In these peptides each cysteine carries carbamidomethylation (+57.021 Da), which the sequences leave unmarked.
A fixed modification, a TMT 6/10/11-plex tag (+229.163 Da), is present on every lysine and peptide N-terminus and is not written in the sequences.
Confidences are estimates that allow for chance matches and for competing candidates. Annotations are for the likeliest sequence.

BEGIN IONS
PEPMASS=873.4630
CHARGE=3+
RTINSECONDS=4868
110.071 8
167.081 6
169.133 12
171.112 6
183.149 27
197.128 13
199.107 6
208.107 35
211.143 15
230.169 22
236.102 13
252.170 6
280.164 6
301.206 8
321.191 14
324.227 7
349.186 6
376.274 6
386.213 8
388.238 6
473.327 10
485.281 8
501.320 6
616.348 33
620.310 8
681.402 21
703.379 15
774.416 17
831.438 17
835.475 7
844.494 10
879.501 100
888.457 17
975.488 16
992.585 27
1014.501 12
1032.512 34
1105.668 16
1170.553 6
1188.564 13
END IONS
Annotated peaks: none
Rank 1: unassigned

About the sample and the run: Organism(s): Homo sapiens. Recorded for this sample: strain: KKU-213; material: biliary tract cancer cells; extract: IMAC phosphopeptide enrichment. The enzyme used for digestion was trypsin. The instrument was Q Exactive.